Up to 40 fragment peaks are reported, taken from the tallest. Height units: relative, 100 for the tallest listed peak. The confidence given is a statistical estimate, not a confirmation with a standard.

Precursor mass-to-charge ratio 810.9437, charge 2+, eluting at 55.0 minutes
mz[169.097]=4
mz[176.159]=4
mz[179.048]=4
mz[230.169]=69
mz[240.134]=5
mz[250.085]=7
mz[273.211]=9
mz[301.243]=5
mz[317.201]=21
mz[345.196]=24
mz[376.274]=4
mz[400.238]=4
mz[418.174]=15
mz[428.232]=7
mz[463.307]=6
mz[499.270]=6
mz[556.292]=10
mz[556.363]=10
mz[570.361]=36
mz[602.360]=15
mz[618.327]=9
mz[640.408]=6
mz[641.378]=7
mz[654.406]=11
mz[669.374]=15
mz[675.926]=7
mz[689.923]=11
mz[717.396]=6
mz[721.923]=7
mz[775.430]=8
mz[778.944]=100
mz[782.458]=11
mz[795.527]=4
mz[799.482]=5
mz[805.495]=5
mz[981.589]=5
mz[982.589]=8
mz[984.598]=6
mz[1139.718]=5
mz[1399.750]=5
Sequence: (tmt)-DM(ox)AGLLK(tmt)PAAC(cam)
Estimated confidence: almost certain
Mods: a TMT 6/10/11-plex tag on the N-terminus, oxidation on M2, a TMT 6/10/11-plex tag on K7 and carbamidomethylation on C11 | Elemental formula: C64[13C]8H123N15[15N]2O20S2 | Monoisotopic mass: 1619.8781 Da | Mass error: -3.2 ppm | Backbone bonds with an ion: 5 of 10 | Observed mass: 1619.873 Da
Peaks accounted for:
| m/z | ion |
|---|---|
| 179.048 | y1 |
| 230.169 | intact tag |
| 250.085 | y2 |
| 317.201 | a1 |
| 345.196 | b1 |
| 418.174 | y4 |
| 428.232 | b2-CH4SO |
| 499.270 | b3-CH4SO |
| 556.292 | b4-CH4SO |
| 602.360 | b7^2 |
| 669.374 | b5-CH4SO |
| 721.923 | b10^2 |
| 775.430 | y5 |
| 778.944 | parent-CH4SO^2 |
| 782.458 | b6-CH4SO |
| 1139.718 | b7-CH4SO |

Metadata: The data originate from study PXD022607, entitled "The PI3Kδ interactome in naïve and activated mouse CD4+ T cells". Taxon: Mus musculus. Conditions of this sample: material: CD4+ T cell blasts; extract: streptavidin affinity purification; mixed: p110δ-AviTag vs control pull-down, unstimulated vs TCR-stimulated. The proteins underwent trypsin digestion. MS2 spectra: HCD, acquired on Q Exactive Plus.